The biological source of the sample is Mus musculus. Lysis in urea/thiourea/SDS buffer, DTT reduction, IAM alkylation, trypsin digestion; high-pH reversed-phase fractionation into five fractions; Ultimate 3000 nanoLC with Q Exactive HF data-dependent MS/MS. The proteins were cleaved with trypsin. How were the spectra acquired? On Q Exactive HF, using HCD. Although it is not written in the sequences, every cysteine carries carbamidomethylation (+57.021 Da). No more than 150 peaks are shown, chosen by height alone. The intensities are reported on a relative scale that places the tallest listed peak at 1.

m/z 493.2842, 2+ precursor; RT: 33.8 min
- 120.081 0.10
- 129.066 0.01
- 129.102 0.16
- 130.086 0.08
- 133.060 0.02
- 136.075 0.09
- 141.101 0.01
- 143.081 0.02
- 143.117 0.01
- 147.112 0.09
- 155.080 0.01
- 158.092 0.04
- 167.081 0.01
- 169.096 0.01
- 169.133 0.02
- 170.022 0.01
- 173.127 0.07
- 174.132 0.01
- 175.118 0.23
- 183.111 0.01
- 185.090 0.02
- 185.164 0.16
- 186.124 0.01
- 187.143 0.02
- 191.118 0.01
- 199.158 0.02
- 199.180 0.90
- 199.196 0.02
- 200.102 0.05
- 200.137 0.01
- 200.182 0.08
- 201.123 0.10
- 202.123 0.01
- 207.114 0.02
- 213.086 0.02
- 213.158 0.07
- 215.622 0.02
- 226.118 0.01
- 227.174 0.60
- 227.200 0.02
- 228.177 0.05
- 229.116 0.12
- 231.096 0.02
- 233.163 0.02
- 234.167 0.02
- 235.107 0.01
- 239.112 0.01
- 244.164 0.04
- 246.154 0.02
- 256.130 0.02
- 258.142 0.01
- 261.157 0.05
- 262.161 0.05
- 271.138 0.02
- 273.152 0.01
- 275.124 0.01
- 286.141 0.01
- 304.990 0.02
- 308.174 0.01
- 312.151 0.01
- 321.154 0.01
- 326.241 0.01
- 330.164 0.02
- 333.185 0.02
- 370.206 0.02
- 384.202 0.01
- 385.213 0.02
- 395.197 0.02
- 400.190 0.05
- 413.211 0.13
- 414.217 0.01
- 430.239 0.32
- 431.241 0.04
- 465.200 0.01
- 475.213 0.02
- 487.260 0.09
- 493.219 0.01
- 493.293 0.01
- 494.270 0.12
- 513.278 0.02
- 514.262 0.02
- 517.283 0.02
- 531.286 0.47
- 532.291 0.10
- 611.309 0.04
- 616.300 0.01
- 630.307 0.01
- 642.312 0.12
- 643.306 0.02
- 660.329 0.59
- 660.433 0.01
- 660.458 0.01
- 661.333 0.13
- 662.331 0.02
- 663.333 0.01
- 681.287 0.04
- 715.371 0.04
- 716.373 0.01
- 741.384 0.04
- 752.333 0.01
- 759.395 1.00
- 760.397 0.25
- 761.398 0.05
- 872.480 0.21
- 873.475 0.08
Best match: ILVETPSAR
Chance of being right: 0.99
Monoisotopic mass: 984.5604 Da
Bond coverage: 8 of 8
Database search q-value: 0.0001
Protein's organism: Mus musculus
Residues whose order the peaks leave open: none
Assigned peaks: 158.092 = y1-NH3+ | 167.081 = int(PS-H2O) | 175.118 = y1+ | 185.090 = int(PS) | 185.164 = int(LV-CO) | 199.180 = a2+ | 201.123 = int(VE-CO) | 202.123 = int(VE-CO) isotope | 213.086 = int(ET-H2O) | 213.158 = int(LV) | 215.622 = y4++ | 227.174 = b2+ | 228.177 = b2+ isotope | 229.116 = int(VE) | 231.096 = int(ET) | 246.154 = y2+ | 256.130 = int(PSA) | 312.151 = int(VET-H2O) | 326.241 = b3+ | 330.164 = int(VET) | 333.185 = y3+ | 413.211 = y4-NH3+ | 414.217 = y4-NH3+ isotope | 430.239 = y4+ | 431.241 = y4+ isotope | 513.278 = y5-H2O+ | 514.262 = y5-NH3+ | 531.286 = y5+ | 532.291 = y5+ isotope | 642.312 = y6-H2O+ | 643.306 = y6-NH3+ | 660.329 = y6+ | 661.333 = y6+ isotope | 662.331 = y6+ 2nd isotope | 663.333 = y6+ 3rd isotope | 741.384 = y7-H2O+ | 759.395 = y7+ | 760.397 = y7+ isotope | 761.398 = y7+ 2nd isotope | 872.480 = y8+ | 873.475 = y8+ isotope